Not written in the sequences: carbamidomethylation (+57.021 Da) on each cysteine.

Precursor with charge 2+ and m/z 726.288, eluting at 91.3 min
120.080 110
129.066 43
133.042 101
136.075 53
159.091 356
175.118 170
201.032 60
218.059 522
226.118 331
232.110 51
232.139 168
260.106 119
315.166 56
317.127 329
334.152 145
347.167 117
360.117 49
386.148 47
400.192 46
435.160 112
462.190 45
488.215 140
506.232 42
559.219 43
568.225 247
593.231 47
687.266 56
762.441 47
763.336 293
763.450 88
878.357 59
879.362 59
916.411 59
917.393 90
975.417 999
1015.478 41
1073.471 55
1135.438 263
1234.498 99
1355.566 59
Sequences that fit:
  GCVCPDGLMDDGR	99%
Modified residues: only the fixed ones; Elemental formula: C55H90N18O22S3; Calculated monoisotopic mass: 1450.5639 Da; Bonds covered: 10 of 12; Neutral mass: 1450.561 Da; Order taken from the database: G1-C2, G7-L8
Marked peaks: y9 at 975.417, b2 at 218.059, b3 at 317.127, y7 at 763.336, y10 at 1135.438, y10++ at 568.225, y1 at 175.118, y2 at 232.139, y9++ at 488.215, int. CV at 260.106, y3 at 347.167, immonium C(cam) at 133.042, y11 at 1234.498, y8 isotope at 879.362, y8 at 878.357, int. CV-CO at 232.110, y5 at 593.231, y4 at 462.190, y10-H2O++ at 559.219

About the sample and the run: The sample comes from Homo sapiens. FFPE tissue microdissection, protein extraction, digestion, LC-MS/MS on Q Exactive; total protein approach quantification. Conditions of this sample: material: colorectal tissue, microdissected cells (FFPE); clinical group: normal mucosa. Peptides were fragmented with HCD.